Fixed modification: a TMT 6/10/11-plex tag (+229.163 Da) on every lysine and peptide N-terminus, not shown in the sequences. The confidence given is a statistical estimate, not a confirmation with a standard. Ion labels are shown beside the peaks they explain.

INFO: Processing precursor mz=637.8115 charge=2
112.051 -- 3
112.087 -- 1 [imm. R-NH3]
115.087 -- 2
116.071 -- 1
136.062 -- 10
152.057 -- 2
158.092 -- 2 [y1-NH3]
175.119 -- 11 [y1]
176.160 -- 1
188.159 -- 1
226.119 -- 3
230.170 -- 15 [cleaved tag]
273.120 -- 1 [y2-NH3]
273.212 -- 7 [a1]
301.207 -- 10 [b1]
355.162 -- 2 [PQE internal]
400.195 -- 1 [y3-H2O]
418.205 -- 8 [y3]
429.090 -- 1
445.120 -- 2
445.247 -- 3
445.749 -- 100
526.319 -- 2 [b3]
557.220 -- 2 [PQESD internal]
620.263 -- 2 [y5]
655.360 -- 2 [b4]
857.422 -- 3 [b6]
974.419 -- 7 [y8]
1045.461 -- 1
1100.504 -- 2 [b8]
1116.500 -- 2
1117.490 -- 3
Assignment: APQESDQDR
Match probability: 90%
Runners-up: none
Modifications: only the fixed ones; Formula: C48[13C]4H84N15[15N]O21; Precursor error: -1.3 ppm; Explained intensity: 37%; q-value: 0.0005; Observed mass: 1273.608 Da

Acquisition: Proteins were cut into peptides with trypsin. Fragmentation used: HCD.